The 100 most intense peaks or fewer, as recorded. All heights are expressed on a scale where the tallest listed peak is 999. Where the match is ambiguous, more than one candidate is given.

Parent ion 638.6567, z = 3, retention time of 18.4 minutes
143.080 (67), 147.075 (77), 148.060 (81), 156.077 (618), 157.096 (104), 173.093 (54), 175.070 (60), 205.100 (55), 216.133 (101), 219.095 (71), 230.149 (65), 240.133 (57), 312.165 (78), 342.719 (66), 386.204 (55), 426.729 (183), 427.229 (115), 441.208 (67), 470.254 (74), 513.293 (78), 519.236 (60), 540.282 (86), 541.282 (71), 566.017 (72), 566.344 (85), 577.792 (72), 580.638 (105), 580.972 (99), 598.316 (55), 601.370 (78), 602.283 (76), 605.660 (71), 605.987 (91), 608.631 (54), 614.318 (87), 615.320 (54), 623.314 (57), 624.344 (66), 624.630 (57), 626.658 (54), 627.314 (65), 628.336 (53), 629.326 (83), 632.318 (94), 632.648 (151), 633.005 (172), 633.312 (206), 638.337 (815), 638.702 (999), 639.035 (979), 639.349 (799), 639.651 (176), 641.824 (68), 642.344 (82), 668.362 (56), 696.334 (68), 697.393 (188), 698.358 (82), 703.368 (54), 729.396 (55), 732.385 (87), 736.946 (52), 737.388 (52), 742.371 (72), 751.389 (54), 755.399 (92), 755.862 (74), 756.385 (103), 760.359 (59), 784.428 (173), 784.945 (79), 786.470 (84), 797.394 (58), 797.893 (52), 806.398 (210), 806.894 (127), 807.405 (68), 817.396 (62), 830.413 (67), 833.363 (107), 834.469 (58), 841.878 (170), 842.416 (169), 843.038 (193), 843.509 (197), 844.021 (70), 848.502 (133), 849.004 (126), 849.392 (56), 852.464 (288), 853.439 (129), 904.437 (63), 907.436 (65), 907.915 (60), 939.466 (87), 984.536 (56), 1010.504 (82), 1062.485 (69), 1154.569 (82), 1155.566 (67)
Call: SSKTDLQGSASPSKVEGVH
Confidence: near certain, 99%
Modified residues: none
Molecular formula: C79H132N24O31
Calculated monoisotopic mass: 1912.9490 Da
Precursor error: -0.4 ppm
From protein: Phosphofurin acidic cluster sorting protein 1 (PACS1, Q6VY07)
Organism: Homo sapiens
Residues whose order the peaks leave open: none
Interpreted peaks: 143.080 b3-H2O++, 147.075 a2+, 156.077 y1+, 175.070 b2+, 312.165 y3+, 386.204 b4-H2O+, 426.729 y8++, 427.229 y8++ iso1, 441.208 y4+, 470.254 y9++, 519.236 b5+, 540.282 y5+, 577.792 y12++, 598.316 int. PSKVEG, 614.318 b6-H2O+, 615.320 b6-H2O+ iso1, 632.318 b6+, 632.648 precursor-H2O+++, 633.312 y13-NH3++, 641.824 y13++, 668.362 y6+, 698.358 y14++, 737.388 b15++, 742.371 b7-H2O+, 755.399 y7+, 755.862 y15++, 797.394 y16-H2O++, 797.893 y16-H2O++ iso1, 806.398 y16++, 806.894 y16++ iso1, 817.396 b8+, 830.413 b17++, 852.464 y8+, 904.437 b9+, 1010.504 y10+, 1062.485 b11+, 1154.569 y12+, 1155.566 y12+ iso1

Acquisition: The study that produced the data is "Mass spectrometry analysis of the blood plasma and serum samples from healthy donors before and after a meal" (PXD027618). Species sampled: Homo sapiens. Healthy donors gave serum before a meal and 3, 5, 7 and 9 h after a meal to follow how microbiota-derived (non-human) peptides in the bloodstream change over time after food intake. Serum peptidomes were searched against a combined human and human-microbiota protein database. Conditions of this sample: material: blood serum; clinical group: healthy; extract: endogenous peptides (below 10 kDa ultrafiltrate, C18 desalted). No protease step here; the peptides were measured undigested. Instrument = Q Exactive HF.